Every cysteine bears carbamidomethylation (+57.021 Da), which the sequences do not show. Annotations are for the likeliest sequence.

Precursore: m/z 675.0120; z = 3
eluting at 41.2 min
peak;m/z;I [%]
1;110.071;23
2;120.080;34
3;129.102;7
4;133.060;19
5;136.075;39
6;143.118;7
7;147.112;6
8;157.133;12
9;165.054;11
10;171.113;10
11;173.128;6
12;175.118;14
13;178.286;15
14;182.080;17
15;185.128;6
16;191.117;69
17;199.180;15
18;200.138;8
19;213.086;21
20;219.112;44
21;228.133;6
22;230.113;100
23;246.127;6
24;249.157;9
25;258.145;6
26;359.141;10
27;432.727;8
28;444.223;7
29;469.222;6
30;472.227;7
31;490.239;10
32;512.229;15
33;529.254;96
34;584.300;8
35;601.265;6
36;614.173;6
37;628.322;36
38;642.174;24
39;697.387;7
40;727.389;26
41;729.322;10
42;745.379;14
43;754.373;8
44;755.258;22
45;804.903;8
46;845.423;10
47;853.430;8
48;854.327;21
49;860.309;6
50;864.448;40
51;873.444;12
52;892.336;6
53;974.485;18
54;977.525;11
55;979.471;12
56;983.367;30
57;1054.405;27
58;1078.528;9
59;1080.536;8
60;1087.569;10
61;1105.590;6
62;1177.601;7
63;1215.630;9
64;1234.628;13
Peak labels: {"y1": 175.118, "y4": 529.254, "y5": 628.322, "y6": 727.389, "y7": 864.448, "y7^2+": 432.727, "y8": 977.525, "y9": 1105.590, "y10": 1234.628, "y12^2+": 754.373, "y13^2+": 804.903, "y14^2+": 853.430, "b2": 219.112, "y4-17": 512.229, "y12-18^2+": 745.379, "a2": 191.117, "int. PTCIE": 601.265, "int. PTCIEQ": 729.322, "immonium H": 110.071, "immonium F": 120.080}
Best match: AFVPTCIEQIHVVPPCR (firm)
Modified residues: only the fixed ones
Formula: C90H143N25O24S2
Theoretical neutral mass: 2022.0179 Da
Error: -1.9 ppm
Intensity explained: 44%
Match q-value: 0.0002
Protein match: Frizzled-6 (FZD6, O60353)
Position in protein: 80-96
Measured neutral mass: 2022.014 Da
Further peaks fit a co-eluting peptide: IIGAVDQIQLTQAQLEER, 3+, precursor 675.70. Ions: b7 697.387, y7 873.444, y8 974.485, y9 1087.569, y10 1215.630

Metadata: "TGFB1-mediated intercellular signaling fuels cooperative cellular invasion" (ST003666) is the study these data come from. Species of origin: Homo sapiens. Conditions of this sample: material: conditioned medium; strain: follower subpopulation. The digesting enzyme was trypsin. Acquired on Thermo Orbitrap Fusion Lumos Tribrid with HCD.